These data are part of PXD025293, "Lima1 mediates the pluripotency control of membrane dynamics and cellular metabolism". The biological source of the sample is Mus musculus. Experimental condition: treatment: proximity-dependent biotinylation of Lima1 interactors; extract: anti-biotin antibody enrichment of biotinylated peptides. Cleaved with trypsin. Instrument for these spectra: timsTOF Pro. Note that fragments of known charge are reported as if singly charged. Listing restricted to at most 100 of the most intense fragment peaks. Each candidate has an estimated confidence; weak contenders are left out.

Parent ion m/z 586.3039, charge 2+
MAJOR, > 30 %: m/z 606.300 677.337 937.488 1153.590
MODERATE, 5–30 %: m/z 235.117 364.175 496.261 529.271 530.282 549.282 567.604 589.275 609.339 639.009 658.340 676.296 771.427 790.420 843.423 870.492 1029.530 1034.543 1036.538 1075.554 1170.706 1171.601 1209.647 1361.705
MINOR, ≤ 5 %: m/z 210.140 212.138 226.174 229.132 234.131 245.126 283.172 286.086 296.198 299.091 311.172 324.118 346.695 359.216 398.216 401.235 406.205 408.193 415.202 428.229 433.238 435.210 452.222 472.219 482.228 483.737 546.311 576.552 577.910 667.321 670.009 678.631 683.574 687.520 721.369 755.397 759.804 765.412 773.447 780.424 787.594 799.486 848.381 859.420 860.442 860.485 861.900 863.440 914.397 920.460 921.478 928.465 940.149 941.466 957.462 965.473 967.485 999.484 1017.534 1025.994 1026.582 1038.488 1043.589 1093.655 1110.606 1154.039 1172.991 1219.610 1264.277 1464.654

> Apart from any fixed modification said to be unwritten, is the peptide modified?
No, nothing to report.

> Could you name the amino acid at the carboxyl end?
R = arginine.

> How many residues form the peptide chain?
A total of 10 residues.

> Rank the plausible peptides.
HPFIAGPYNR
Est. probability: 0.99

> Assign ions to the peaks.
b2 235.117
b3-H2O 364.175
y3 452.222
y4 549.282
y5-NH3 589.275
y5 606.300
y6 677.337
y7 790.420
y8-NH3 920.460
y8 937.488
y9 1034.543
precursor 1171.601

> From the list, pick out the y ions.
y3, y4, y5, y6, y7, y8 and y9.

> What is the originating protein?
Vigilin (Hdlbp, Q8VDJ3), residues 234 to 243.

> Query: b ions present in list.
b2.